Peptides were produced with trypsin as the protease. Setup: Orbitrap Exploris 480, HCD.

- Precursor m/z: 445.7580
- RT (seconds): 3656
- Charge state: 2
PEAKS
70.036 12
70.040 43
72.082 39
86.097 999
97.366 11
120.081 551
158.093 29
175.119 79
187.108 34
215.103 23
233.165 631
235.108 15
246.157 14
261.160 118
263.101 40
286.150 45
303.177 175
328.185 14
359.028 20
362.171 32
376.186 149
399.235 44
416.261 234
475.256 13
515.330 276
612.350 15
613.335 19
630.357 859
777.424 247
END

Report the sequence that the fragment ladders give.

Precursor m/z = 445.7580, charge = 2+, neutral mass = 889.501 Da.

Here is the y series, read from the C-terminus and starting from water plus a proton (19.018):
y1 175.119: +156.101 = R
y2 246.157: +71.038 = A
y3 303.177: +57.020 = G
y4 416.261: +113.084 = L/I
y5 515.330: +99.069 = V
y6 630.357: +115.027 = D
y7 777.424: +147.067 = F
MH+ minus the last y ion: 113.08 = L/I

b ladder as read from the N-terminus, with a proton (1.007) as the base:
b2 261.160: +260.153 = possibly F + L/I
b3 376.186: +115.026 = D
b4 475.256: +99.070 = V

The sequence assigned to this spectrum is LFDVLGAR, and its computed mass is 889.502 Da. These steps cannot tell L from I.

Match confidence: high, 99%
Fragment annotation:
175.12 y1 +R
246.16 y2 +A
303.18 y3 +G
416.26 y4 +L
515.33 y5 +V
630.36 y6 +D
777.42 y7 +F
261.16 b2 +LF
376.19 b3 +D
475.26 b4 +V
158.09 y1-NH3
286.15 y3-NH3
399.24 y4-NH3
612.35 y6-H2O
613.34 y6-NH3
233.17 a2
187.11 int. DV-CO
215.10 int. DV
235.11 int. FD-CO
263.10 int. FD
328.19 int. DVL
362.17 int. FDV
72.08 imm. V
86.10 imm. L/I
120.08 imm. F